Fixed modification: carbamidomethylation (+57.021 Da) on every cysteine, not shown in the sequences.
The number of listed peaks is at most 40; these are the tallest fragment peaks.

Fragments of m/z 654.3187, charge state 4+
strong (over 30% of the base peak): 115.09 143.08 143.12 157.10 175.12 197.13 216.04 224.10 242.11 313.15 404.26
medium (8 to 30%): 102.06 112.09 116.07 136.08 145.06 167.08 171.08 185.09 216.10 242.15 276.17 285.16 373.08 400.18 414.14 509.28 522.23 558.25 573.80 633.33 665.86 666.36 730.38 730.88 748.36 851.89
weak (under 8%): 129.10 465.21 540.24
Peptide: AAVPSGASTGIY(ph)EALELRDNDKTR
Probability: 0.95
Formula: C107H177N32O42P
Precursor mass error: +0.8 ppm
Measured neutral mass: 2613.246 Da
Stretches of unproven order: P4-I11, A14-L15, L17-R18, N20-D21
Ion assignments: 102.06 Imm-E | 112.09 Imm-R-NH3 | 115.09 a2 | 136.08 Imm-Y | 143.08 b2 | 145.06 internal-SG | 157.10 internal-PS-CO | 167.08 internal-PS-H2O | 175.12 y1 | 185.09 internal-PS | 197.13 internal-VP | 216.04 Imm-Y(ph) | 216.10 internal-SGA | 224.10 internal-PSG-H2O | 242.11 internal-PSG | 242.15 b3 | 276.17 y2 | 313.15 internal-PSGA | 373.08 internal-Y(ph)E | 400.18 internal-PSGAS | 404.26 y3 | 414.14 internal-GIY(ph) | 509.28 y8++ | 573.80 y9++ | 633.33 y5 | 665.86 y11++ | 666.36 y11++ M+1 | 730.38 y12++ | 730.88 y12++ M+1 | 748.36 y6 | 851.89 y13++

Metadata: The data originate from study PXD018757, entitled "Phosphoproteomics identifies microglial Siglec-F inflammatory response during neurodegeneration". The sample under study is from Mus musculus. Sample conditions: method: TMT labelled, phosphopeptide enrichment, LC-MS/MS; extract: phosphotyrosine enrichment. The proteins were cleaved with trypsin. For these spectra the fragmentation method was HCD.